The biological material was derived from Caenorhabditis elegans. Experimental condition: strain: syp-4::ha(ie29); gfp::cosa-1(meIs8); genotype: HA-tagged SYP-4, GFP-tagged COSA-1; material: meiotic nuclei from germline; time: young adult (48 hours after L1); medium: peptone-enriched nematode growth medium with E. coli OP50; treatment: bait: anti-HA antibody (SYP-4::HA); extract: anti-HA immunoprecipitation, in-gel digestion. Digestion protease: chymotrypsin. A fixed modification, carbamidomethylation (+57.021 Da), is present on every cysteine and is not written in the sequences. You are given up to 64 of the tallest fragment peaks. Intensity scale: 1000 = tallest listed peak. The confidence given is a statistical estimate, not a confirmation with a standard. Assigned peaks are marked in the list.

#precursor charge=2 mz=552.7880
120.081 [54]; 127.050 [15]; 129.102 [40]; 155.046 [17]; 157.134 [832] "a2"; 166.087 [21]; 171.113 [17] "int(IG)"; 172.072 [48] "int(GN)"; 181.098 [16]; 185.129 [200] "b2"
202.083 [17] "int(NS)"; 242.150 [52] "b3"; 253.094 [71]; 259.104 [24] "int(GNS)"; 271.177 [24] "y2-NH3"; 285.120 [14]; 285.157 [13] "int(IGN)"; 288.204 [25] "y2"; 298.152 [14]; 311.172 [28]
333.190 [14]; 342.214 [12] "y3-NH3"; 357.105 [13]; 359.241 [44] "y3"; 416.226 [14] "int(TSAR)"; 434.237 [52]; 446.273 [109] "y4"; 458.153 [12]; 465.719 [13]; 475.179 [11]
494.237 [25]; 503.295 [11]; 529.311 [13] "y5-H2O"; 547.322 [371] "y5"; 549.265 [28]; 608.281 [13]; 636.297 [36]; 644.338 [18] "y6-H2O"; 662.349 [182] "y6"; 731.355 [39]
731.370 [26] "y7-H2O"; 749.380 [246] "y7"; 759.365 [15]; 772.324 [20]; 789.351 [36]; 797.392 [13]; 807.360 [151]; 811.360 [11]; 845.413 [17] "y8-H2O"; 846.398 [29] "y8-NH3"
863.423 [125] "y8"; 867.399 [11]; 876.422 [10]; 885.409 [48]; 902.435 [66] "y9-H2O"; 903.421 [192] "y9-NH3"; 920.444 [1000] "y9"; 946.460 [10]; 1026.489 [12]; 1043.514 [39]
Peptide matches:
#1 AIGNSDTSARL: confident
Modifications: none; Elemental formula: C44H77N15O18; Monoisotopic mass: 1103.5571 Da; Error: +3.9 ppm; Backbone bonds with an ion: 8 of 10; Organism: Caenorhabditis elegans; Order taken from the database: A1-I2, R10-L11